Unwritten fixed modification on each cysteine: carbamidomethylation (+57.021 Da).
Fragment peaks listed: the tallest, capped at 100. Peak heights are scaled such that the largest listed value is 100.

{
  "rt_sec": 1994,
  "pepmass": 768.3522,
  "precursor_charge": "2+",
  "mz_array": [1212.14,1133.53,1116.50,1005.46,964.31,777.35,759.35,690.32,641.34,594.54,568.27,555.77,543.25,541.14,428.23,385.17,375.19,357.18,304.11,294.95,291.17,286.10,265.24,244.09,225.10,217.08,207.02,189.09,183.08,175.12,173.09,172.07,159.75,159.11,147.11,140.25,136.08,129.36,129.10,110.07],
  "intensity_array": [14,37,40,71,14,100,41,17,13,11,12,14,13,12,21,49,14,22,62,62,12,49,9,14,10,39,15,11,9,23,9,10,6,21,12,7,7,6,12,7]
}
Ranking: {"TDSVQDISFDHSGK": "99%"}
Molecular formula: C64H98N18O26
Calculated mass: 1534.6900 Da
Error: -0.1 ppm
Matched intensity: 69%
Neutral mass: 1534.690 Da
Residues the ladder does not order: T1-D2, D6-I7, S12-G13
Fragment matches:
m/z 147.11: y1
m/z 291.17: y3
m/z 428.23: y4
m/z 543.25: y5
m/z 690.32: y6
m/z 777.35: y7
m/z 1005.46: y9
m/z 1133.53: y10
m/z 217.08: b2
m/z 304.11: b3
m/z 759.35: b7
m/z 129.10: y1-H2O
m/z 1116.50: y10-NH3
m/z 286.10: b3-H2O
m/z 385.17: b4-H2O
m/z 189.09: a2
m/z 225.10: int. HS
m/z 244.09: int. QD
m/z 357.18: int. QDI
m/z 110.07: immonium H

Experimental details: Derived from Homo sapiens. Acquired with HCD fragmentation.